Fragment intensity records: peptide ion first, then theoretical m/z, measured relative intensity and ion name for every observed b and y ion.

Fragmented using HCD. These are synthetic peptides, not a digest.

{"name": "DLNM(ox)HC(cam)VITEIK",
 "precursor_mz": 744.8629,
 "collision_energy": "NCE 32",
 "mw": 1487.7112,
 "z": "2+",
 "mz": [147.11, 229.12, 260.20, 343.16, 389.24, 443.68, 490.20, 490.29, 500.27, 550.75, 573.79, 603.37, 615.27, 627.26, 630.81, 687.35, 702.44, 787.29, 862.47, 886.35, 999.53, 1100.49, 1146.56, 1229.53, 1342.61],
 "I": [0.87, 0.27, 1.00, 0.29, 0.17, 0.07, 0.13, 0.54, 0.21, 0.09, 0.11, 0.21, 0.07, 0.13, 0.33, 0.12, 0.17, 0.24, 0.52, 0.47, 0.43, 0.13, 0.07, 0.41, 0.09],
 "annotation": ["y1", "b2", "y2", "b3", "y3", "b7 2+", "b4", "y4", "y8 2+", "b9 2+", "y9 2+", "y5", "b10 2+", "b5", "y10 2+", "y11 2+", "y6", "b6", "y7", "b7", "y8", "b9", "y9", "b10", "b11"]}

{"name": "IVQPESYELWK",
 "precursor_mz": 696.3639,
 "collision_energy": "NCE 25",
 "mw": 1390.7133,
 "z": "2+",
 "mz": [147.11, 213.16, 333.19, 341.22, 446.28, 477.73, 526.26, 575.32, 590.29, 639.82, 738.38, 825.41, 946.45, 954.46, 1051.51, 1059.54, 1179.57, 1245.61, 1278.64],
 "I": [0.03, 0.18, 0.04, 0.29, 0.03, 0.01, 0.10, 0.05, 0.14, 0.01, 0.04, 0.05, 0.01, 0.03, 1.00, 0.01, 0.13, 0.01, 0.01],
 "annotation": ["y1", "b2", "y2", "b3", "y3", "y7 2+", "y8 2+", "y4", "y9 2+", "y10 2+", "y5", "y6", "b8", "y7", "y8", "b9", "y9", "b10", "y10"]}

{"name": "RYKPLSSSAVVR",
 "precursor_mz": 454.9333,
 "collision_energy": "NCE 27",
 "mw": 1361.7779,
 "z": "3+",
 "mz": [175.12, 187.13, 222.65, 224.64, 266.17, 273.16, 274.19, 309.68, 320.17, 329.71, 353.20, 373.22, 416.74, 444.29, 448.27, 458.27, 460.25, 495.77, 522.31, 531.32, 545.31, 594.84, 603.85, 618.36, 658.40, 705.39, 745.44, 818.47, 832.47, 915.53],
 "I": [0.11, 0.01, 0.01, 0.01, 0.01, 0.15, 0.06, 0.03, 0.06, 0.37, 0.01, 0.08, 0.07, 0.32, 0.38, 0.10, 0.04, 0.05, 0.02, 0.51, 0.08, 0.01, 0.01, 0.63, 0.10, 1.00, 0.04, 0.12, 0.01, 0.06],
 "annotation": ["y1", "y3 2+", "y4 2+", "b3 2+", "y5 2+", "b4 2+", "y2", "y6 2+", "b2", "b5 2+", "y7 2+", "b6 2+", "b7 2+", "y4", "b3", "y9 2+", "b8 2+", "b9 2+", "y10 2+", "y5", "b10 2+", "b11 2+", "y11 2+", "y6", "b5", "y7", "b6", "y8", "b7", "y9"]}

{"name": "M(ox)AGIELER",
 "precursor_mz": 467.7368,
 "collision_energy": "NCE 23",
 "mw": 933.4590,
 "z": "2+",
 "mz": [175.12, 219.08, 276.10, 304.16, 330.19, 358.70, 389.19, 417.25, 518.23, 546.29, 631.31, 659.37, 716.39, 760.35, 787.43],
 "I": [0.09, 0.57, 0.13, 0.09, 0.01, 0.01, 0.15, 0.22, 0.05, 0.60, 0.02, 0.21, 1.00, 0.01, 0.20],
 "annotation": ["y1", "b2", "b3", "y2", "y5 2+", "y6 2+", "b4", "y3", "b5", "y4", "b6", "y5", "y6", "b7", "y7"]}

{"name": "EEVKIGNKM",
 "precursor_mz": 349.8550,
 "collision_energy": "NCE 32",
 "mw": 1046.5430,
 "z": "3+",
 "mz": [150.06, 278.15, 345.70, 392.20, 395.24, 449.22, 562.30, 690.40],
 "I": [0.41, 0.86, 0.29, 0.26, 0.09, 1.00, 0.76, 0.23],
 "annotation": ["y1", "y2", "y6 2+", "y3", "y7 2+", "y4", "y5", "y6"]}

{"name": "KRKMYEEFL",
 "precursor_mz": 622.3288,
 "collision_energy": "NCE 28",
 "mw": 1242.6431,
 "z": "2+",
 "mz": [132.10, 279.17, 285.20, 354.20, 413.30, 418.73, 483.25, 544.34, 556.78, 707.40, 836.44, 959.45, 965.49, 1112.56, 1115.56],
 "I": [0.05, 0.21, 0.02, 0.01, 0.01, 0.03, 0.26, 0.03, 1.00, 0.04, 0.11, 0.03, 0.28, 0.05, 0.01],
 "annotation": ["y1", "y2", "b2", "b5 2+", "b3", "b6 2+", "b7 2+", "b4", "b8 2+", "b5", "b6", "y7", "b7", "b8", "y8"]}

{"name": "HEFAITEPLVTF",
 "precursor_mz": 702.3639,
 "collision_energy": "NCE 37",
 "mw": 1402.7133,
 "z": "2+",
 "mz": [166.09, 267.11, 267.13, 414.18, 485.21, 598.30, 699.35, 828.39, 925.44, 1038.53],
 "I": [0.58, 0.27, 0.58, 0.18, 0.44, 0.45, 0.18, 1.00, 0.09, 0.22],
 "annotation": ["y1", "b2", "y2", "b3", "b4", "b5", "b6", "b7", "b8", "b9"]}

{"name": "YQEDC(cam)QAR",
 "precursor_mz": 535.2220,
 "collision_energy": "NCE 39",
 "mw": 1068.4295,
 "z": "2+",
 "mz": [175.12, 246.16, 534.25, 649.27, 778.31, 906.37],
 "I": [0.77, 0.13, 0.64, 0.29, 1.00, 0.22],
 "annotation": ["y1", "y2", "y4", "y5", "y6", "y7"]}

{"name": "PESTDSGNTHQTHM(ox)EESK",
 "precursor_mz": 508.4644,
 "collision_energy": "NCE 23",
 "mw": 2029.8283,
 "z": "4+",
 "mz": [227.10, 234.14, 415.18, 415.18, 453.20, 464.86, 501.22, 503.22, 513.88, 530.21, 571.75, 573.24, 599.90, 602.25, 622.27, 628.91, 639.27, 645.27, 751.32, 808.83],
 "I": [0.34, 0.42, 0.11, 0.11, 0.09, 0.13, 0.62, 0.10, 0.11, 0.23, 0.24, 0.13, 1.00, 0.87, 0.16, 0.14, 0.22, 0.18, 0.17, 0.14],
 "annotation": ["b2", "y2", "b4", "y10 3+", "y11 3+", "b13 3+", "y13 3+", "y8 2+", "b14 3+", "b5", "y9 2+", "y15 3+", "b16 3+", "y16 3+", "y10 2+", "b17 3+", "y5", "y17 3+", "y13 2+", "y14 2+"]}

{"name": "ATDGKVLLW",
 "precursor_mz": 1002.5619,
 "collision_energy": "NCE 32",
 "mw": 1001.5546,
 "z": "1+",
 "mz": [173.09, 288.12, 318.18, 345.14, 473.24, 572.30, 685.39, 715.45, 798.47],
 "I": [0.03, 0.05, 0.03, 0.12, 0.50, 1.00, 0.84, 0.03, 0.66],
 "annotation": ["b2", "b3", "y2", "b4", "b5", "b6", "b7", "y6", "b8"]}